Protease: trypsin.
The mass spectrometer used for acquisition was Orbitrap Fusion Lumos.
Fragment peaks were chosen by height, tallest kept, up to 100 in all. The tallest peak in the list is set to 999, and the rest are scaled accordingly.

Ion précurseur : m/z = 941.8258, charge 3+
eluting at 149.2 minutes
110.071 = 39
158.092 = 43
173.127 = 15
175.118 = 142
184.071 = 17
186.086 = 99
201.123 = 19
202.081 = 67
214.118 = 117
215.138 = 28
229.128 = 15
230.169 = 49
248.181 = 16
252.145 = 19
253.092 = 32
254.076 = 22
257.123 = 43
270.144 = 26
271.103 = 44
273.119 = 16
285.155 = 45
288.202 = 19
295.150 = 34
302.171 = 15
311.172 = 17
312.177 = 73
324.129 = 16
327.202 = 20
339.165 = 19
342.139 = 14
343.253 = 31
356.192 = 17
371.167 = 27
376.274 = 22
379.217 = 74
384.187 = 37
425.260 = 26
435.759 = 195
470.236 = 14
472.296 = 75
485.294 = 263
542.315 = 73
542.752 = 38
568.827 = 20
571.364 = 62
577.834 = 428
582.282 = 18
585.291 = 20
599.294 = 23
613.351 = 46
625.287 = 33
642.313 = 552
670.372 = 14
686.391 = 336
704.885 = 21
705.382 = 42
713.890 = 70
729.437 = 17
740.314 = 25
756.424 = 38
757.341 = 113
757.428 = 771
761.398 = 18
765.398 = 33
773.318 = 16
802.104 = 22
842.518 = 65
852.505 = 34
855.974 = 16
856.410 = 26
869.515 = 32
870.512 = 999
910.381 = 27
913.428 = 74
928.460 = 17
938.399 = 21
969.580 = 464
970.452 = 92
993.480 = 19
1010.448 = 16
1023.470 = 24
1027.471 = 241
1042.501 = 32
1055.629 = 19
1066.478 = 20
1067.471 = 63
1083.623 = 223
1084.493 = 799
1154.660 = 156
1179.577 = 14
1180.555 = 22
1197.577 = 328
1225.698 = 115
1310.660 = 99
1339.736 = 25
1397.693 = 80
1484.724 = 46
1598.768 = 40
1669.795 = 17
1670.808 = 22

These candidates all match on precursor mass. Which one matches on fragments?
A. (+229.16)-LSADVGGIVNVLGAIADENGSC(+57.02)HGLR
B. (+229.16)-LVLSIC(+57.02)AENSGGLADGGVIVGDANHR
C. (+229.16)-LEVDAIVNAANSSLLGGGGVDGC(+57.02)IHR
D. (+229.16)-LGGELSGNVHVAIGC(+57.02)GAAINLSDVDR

C, (+229.16)-LEVDAIVNAANSSLLGGGGVDGC(+57.02)IHR.

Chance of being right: 99%
Fragment assignments: 175.118 y1 +R, 312.177 y2 +H, 425.260 y3 +I, 585.291 y4 +C(+57.02), 642.313 y5 +G, 757.341 y6 +D, 856.410 y7 +V, 913.428 y8 +G, 970.452 y9 +G, 1027.471 y10 +G, 1084.493 y11 +G, 542.752 y11^2, 1197.577 y12 +L, 599.294 y12^2, 1310.660 y13 +L, 1397.693 y14 +S, 1484.724 y15 +S, 1598.768 y16 +N, 1669.795 y17 +A, 343.253 b1 +(+229.16)-L, 472.296 b2 +E, 571.364 b3 +V, 686.391 b4 +D, 757.428 b5 +A, 870.512 b6 +I, 969.580 b7 +V, 1083.623 b8 +N, 1154.660 b9 +A, 1225.698 b10 +A, 1339.736 b11 +N, 158.092 y1-NH3, 295.150 y2-NH3, 625.287 y5-NH3, 740.314 y6-NH3, 1010.448 y10-NH3, 1066.478 y11-H2O, 1067.471 y11-NH3, 1179.577 y12-H2O, 1180.555 y12-NH3, 852.505 b6-H2O, 729.437 a5, 842.518 a6, 1055.629 a8, 173.127 int. SL-CO, 184.071 int. NS-H2O, 186.086 int. NA, 201.123 int. SL, 202.081 int. NS, 214.118 int. VN, 257.123 int. NAA, 273.119 int. ANS, 285.155 int. VNA, 327.202 int. IVN, 356.192 int. VNAA, 371.167 int. NAAN, 110.071 H immonium, 230.169 whole tag, 1670.808 y17 M+1